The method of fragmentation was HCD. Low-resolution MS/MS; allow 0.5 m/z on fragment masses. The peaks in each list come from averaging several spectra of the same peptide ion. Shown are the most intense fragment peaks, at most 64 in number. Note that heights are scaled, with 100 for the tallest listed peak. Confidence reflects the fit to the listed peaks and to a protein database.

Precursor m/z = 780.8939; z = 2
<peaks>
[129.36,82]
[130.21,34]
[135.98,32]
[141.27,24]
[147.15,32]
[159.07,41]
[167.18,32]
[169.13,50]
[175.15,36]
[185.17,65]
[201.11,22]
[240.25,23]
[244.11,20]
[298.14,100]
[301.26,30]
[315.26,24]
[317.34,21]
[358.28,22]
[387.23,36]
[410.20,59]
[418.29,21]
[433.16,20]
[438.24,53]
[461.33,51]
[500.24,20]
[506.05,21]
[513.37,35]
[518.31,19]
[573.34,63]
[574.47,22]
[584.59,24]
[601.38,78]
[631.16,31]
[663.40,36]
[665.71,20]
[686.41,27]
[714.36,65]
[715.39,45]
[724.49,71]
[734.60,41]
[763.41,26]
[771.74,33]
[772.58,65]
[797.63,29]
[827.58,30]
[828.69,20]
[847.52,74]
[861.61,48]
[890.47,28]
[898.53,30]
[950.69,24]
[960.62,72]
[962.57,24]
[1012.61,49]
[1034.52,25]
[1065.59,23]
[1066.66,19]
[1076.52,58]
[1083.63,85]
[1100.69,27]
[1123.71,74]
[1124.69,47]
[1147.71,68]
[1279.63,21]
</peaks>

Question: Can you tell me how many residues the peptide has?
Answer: The peptide has 13 residues.

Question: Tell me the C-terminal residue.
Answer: Lysine, K.

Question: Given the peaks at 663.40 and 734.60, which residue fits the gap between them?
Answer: The gap amounts to 71.20; the matching residue is alanine (A) at residue mass 71.04.

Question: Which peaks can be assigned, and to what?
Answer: 147.15 [y1 +K], 461.33 [y3 +WK], 663.40 [y5 +SD], 734.60 [y6 +A], 847.52 [y7 +I], 960.62 [y8 +I], 1123.71 [y9 +Y], 631.16 [y10++ +H], 244.11 [b2 +NE], 301.26 [b3 +G], 438.24 [b4 +H], 601.38 [b5 +Y], 714.36 [b6 +I], 827.58 [b7 +I], 898.53 [b8 +A], 1100.69 [b10 +SD], 410.20 [a4], 573.34 [a5], 686.41 [a6], 771.74 [precursor-H2O++], 159.07 [immonium W], 828.69 [b7 isotope], 1124.69 [y9 isotope]

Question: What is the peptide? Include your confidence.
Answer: NEGHYIIASDWKK (confidence 0.99)

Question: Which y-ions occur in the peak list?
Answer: y1, y3, y5, y6, y7, y8, y9 and y10.